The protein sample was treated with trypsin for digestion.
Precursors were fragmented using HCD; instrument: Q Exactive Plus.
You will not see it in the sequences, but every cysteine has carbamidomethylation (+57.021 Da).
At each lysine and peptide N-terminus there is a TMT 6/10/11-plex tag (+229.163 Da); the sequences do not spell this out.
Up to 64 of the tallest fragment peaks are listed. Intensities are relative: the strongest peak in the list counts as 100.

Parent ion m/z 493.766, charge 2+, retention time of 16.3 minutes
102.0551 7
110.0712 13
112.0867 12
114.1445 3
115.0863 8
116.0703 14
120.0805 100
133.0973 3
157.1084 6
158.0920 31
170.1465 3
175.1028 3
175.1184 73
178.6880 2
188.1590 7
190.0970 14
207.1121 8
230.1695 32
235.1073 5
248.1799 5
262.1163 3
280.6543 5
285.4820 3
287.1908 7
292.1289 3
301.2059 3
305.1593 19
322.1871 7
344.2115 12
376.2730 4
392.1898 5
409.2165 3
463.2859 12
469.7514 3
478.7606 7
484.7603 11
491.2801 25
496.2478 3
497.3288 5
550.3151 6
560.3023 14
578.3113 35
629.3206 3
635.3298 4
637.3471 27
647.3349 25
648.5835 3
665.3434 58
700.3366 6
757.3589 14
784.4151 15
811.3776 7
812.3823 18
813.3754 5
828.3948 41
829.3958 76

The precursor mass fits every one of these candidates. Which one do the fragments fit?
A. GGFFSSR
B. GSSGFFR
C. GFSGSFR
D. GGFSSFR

Answer: D (GGFSSFR). Number of matched b and y ions: 6 for A, 5 for B, 7 for C and 10 for D.

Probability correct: 99%
Explained peaks: y1 (175.1184), y2 (322.1871), y3 (409.2165), y4 (496.2478), y6 (700.3366), b1 (287.1908), b2 (344.2115), b3 (491.2801), b4 (578.3113), b5 (665.3434), y1-H2O (157.1084), y1-NH3 (158.0920), y2-NH3 (305.1593), y3-NH3 (392.1898), b4-H2O (560.3023), b5-H2O (647.3349), a3 (463.2859), a4 (550.3151), a5 (637.3471), p-H2O++ (484.7603), internal-FS-CO (207.1121), internal-FS (235.1073), internal-GFS (292.1289), imm. R-NH3 (112.0867), imm. F (120.0805), intact tag (230.1695)